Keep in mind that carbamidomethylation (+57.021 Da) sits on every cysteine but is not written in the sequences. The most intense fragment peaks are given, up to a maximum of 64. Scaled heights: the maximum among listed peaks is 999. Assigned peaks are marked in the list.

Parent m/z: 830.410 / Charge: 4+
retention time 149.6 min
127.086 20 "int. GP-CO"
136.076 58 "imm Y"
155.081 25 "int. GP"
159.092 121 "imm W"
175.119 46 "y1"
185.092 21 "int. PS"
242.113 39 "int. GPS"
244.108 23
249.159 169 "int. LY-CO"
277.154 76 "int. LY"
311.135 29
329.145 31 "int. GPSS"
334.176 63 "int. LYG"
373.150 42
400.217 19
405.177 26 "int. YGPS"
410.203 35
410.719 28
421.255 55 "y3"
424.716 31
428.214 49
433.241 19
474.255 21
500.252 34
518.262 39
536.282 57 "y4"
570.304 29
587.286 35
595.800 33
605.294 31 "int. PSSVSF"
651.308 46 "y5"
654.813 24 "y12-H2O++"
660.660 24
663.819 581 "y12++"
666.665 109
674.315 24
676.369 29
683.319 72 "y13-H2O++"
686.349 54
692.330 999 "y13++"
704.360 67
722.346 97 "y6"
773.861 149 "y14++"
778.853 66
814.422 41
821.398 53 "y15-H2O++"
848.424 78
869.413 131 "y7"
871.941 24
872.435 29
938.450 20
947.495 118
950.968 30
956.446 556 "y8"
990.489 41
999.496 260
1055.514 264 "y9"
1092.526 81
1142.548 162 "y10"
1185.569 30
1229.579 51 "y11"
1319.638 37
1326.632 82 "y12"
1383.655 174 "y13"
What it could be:
1. SN[+0.9840]STARNVTWKLGSRLYGPSSVSFADDFVR 0.40
2. SNSTARN[+0.9840]VTWKLGSRLYGPSSVSFADDFVR 0.30
3. SNSTARNVTWKLGSRLYGPSSVSFADDFVR with an M+1 precursor 0.15
Source protein: Serpin H1 (SERPINH1, P50454); Location: 119-148; Neutral mass: 3317.611 Da

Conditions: Sample species: Homo sapiens. Peptide fragmentation: HCD.